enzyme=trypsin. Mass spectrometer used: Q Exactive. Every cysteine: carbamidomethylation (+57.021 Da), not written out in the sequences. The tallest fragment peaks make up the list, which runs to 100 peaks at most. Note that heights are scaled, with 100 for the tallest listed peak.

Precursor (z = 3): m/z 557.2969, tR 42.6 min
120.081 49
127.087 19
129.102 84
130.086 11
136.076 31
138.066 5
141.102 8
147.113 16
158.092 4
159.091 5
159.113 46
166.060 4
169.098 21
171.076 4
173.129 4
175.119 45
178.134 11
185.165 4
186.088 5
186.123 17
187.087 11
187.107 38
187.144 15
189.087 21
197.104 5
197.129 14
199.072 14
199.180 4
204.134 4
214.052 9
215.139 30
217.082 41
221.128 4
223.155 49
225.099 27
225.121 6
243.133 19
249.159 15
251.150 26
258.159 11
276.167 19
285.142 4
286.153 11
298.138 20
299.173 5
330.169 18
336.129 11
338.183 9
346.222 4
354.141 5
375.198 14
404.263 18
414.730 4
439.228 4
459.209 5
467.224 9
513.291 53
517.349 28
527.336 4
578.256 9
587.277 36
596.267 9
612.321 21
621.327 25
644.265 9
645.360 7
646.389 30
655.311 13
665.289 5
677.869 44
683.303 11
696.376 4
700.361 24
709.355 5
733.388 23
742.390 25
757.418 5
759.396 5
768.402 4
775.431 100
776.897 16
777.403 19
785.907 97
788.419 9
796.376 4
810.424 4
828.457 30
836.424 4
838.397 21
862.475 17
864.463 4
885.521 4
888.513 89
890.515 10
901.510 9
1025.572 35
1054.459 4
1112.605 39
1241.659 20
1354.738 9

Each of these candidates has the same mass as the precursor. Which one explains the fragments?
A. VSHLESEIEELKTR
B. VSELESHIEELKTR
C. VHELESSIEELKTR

Answer: B

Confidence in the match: 99%
Peak assignments:
y1-17	158.09
a2	159.11
b2-18	169.10
y1	175.12
b2	187.11
int. SE-28	189.09
int. SH-28	197.10
int. SE-18	199.07
int. EL-28	215.14
int. SE	217.08
int. HI-28	223.16
int. SH	225.10
int. EL-18	225.12
int. EL	243.13
int. HI	251.15
y2-18	258.16
y2	276.17
b3-18	298.14
int. SEL	330.17
int. ESH-18	336.13
int. SHI	338.18
int. ESH	354.14
y3	404.26
b8-18^2	439.23
int. SELE	459.21
int. LESH	467.22
y8^2	513.29
y4	517.35
y10-18^2	612.32
y10^2	621.33
y5	646.39
y11^2	677.87
y12-18^2	733.39
y12^2	742.39
y6-18	757.42
y6	775.43
y13-18^2	776.90
y13-17^2	777.40
y13^2	785.91
y7	888.51
y8	1025.57
y9	1112.61
y10	1241.66
y11	1354.74